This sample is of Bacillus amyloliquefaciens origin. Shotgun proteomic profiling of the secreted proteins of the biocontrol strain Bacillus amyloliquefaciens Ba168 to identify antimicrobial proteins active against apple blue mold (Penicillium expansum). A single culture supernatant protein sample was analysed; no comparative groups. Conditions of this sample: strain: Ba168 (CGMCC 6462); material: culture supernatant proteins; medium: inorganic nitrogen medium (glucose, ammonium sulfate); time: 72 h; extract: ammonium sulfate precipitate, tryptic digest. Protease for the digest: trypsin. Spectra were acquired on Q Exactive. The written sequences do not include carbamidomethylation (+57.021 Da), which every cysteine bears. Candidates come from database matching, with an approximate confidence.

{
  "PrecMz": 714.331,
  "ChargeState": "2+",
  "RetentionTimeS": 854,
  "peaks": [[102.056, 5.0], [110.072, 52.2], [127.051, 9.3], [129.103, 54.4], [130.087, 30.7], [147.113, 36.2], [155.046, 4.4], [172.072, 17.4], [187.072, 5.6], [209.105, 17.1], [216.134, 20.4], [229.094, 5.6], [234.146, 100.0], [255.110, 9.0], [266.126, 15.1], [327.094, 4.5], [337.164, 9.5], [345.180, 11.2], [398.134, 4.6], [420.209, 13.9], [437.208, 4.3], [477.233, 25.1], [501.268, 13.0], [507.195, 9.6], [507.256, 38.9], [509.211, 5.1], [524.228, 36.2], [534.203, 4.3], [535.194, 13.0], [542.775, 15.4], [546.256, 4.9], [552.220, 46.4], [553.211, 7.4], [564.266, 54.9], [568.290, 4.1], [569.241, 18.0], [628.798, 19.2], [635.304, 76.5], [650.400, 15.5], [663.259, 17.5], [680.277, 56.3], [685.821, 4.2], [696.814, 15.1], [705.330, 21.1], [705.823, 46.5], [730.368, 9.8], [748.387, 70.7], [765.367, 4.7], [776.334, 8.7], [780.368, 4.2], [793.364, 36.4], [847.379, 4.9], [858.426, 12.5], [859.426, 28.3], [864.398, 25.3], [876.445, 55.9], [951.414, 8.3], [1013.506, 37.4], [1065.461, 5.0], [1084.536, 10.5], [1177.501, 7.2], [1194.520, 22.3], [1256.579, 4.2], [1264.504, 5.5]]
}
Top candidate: GNGDAHQIASGGESK
Confidence: near certain, 99%
Formula: C56H90N20O24
Theoretical neutral mass: 1426.6437 Da
Bonds covered: 13 of 14
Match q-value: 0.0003
Neutral mass: 1426.647 Da
Fragment assignments: imm(E) 102.056, imm(H) 110.072, y(1)-H2O 129.103, y(1)-NH3 130.087, y(1) 147.113, b(2)-NH3 155.046, b(2) 172.072, internal DA 187.072, internal AH 209.105, y(2)-H2O 216.134, b(3) 229.094, y(2) 234.146, internal HQ 266.126, b(4)-NH3 327.094, internal AHQ 337.164, y(3)-H2O 345.180, b(5)-NH3 398.134, y(4) 420.209, y(5) 477.233, y(10)++ 507.256, b(6)-H2O 534.203, b(6)-NH3 535.194, y(11)++ 542.775, y(6)-H2O 546.256, b(6) 552.220, y(6) 564.266, y(13)++ 628.798, y(7) 635.304, b(7) 680.277, y(14)++ 685.821, precursor-H2O++ 705.330, precursor-NH3++ 705.823, y(8) 748.387, a(8) 765.367, b(8)-NH3 776.334, b(8) 793.364, b(9)-NH3 847.379, y(9)-NH3 859.426, b(9) 864.398, y(9) 876.445, y(10) 1013.506, y(11) 1084.536, b(13)-NH3 1177.501, b(13) 1194.520